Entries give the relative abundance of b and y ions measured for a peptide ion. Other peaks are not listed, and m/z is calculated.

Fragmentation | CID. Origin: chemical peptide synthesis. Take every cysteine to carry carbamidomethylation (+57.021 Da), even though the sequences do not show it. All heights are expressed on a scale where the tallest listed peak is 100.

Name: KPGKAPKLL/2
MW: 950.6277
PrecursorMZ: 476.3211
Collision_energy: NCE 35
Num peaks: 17
226.155 13 b2
245.186 11 y2
283.176 2 b3
290.184 2 b6^2
354.232 34 b7^2
373.281 2 y3
411.271 100 b4
412.274 46 y8^2
470.334 7 y4
482.309 3 b5
541.371 6 y5
579.361 8 b6
669.466 2 y6
707.456 24 b7
726.487 16 y7
820.540 1 b8
823.540 46 y8

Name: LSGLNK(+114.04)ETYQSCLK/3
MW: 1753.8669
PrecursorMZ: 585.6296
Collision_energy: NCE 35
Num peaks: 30
201.123 10 b2
258.145 3 b3
260.197 2 y2
318.163 1 y5^2
371.229 4 b4
399.694 12 y6^2
420.228 7 y3
428.730 5 b7^2
450.218 7 y7^2
479.254 9 b8^2
485.272 7 b5
507.260 34 y4
514.740 2 y8^2
560.785 19 b9^2
624.815 12 b10^2
635.318 61 y5
668.331 2 b11^2
692.830 31 y10^2
727.410 6 b6
748.346 4 b12^2
749.372 5 y11^2
777.883 100 y12^2
798.381 26 y6
804.888 7 b13^2
821.399 79 y13^2
856.452 7 b7
899.429 13 y7
957.500 6 b8
1028.472 3 y8
1120.563 1 b9

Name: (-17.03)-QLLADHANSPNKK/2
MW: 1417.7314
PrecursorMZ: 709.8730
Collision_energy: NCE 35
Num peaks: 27
225.123 1 b2
275.208 3 y2
338.207 14 b3
389.251 2 y3
409.245 4 b4
448.241 100 y8^2
467.225 1 b9^2
486.303 19 y4
505.754 12 y9^2
524.271 5 b5
541.273 15 y10^2
572.773 2 b11^2
573.336 19 y5
597.815 11 y11^2
636.820 7 b12^2
661.330 31 b6
687.378 26 y6
732.367 20 b7
758.416 38 y7
846.410 28 b8
895.474 37 y8
933.442 35 b9
1010.501 14 y9
1030.495 2 b10
1081.538 5 y10
1144.538 18 b11
1272.633 21 b12

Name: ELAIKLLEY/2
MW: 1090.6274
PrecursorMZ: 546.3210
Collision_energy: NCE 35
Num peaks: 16
182.081 47 y1
243.134 11 b2
311.124 22 y2
314.171 7 b3
389.739 1 y6^2
424.208 7 y3
425.258 8 y7^2
427.255 6 b4
455.784 10 b8^2
537.292 29 y4
665.387 100 y5
668.434 6 b6
778.471 18 y6
781.518 16 b7
849.508 31 y7
910.561 29 b8

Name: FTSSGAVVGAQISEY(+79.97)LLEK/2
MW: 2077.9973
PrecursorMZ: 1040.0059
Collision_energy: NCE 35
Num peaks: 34
389.239 1 y3
423.187 1 b4
502.324 3 y4
551.246 3 b6
601.789 1 y9^2
650.314 6 b7
715.352 2 y12^2
745.353 5 y5
749.383 11 b8
764.887 3 y13^2
806.404 3 b9
828.916 2 y15^2
872.432 4 y16^2
874.396 6 y6
877.441 6 b10
915.948 10 y17^2
961.428 32 y7
966.472 6 y18^2
1005.500 7 b11
1074.512 15 y8
1118.584 14 b12
1202.570 9 y9
1205.616 3 b13
1273.608 17 y10
1330.629 100 y11
1334.659 2 b14
1429.697 54 y12
1528.766 15 y13
1577.688 2 b15
1599.803 3 y14
1656.824 3 y15
1690.772 3 b16
1803.856 3 b17
1932.899 3 b18

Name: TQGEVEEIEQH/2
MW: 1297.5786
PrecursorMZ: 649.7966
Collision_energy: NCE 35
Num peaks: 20
230.114 18 b2
284.135 3 y2
287.135 4 b3
413.178 20 y3
416.178 10 b4
442.211 2 y7^2
506.733 1 y8^2
515.246 13 b5
526.262 17 y4
535.243 2 y9^2
599.273 6 y10^2
655.305 3 y5
773.331 8 b7
784.347 49 y6
883.416 37 y7
886.415 17 b8
1012.458 7 y8
1015.458 4 b9
1069.480 100 y9
1143.516 9 b10